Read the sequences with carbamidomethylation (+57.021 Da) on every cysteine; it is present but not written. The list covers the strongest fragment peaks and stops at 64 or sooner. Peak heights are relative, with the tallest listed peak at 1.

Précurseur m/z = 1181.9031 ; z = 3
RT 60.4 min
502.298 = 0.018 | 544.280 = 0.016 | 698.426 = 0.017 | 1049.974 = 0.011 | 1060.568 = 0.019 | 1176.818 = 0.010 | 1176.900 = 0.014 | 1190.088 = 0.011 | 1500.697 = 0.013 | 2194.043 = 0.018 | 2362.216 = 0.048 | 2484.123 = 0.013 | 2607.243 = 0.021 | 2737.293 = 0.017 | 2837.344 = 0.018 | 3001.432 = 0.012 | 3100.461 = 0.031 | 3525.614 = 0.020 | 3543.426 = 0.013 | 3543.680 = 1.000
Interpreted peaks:
502.298	y4
698.426	y6 +PV
2607.243	y23
2837.344	y25 +TE
1500.697	y26(2+) +Y
544.280	b5
3543.680	precursor
What it could be:
* AMEIVYTETELAHYMENAVEASPEHPVLVDR	60%

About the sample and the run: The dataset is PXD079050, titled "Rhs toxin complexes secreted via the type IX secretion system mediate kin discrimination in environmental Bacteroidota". Sample species: Chryseobacterium nematophagum. Digestion: trypsin. Data acquired on timsTOF HT.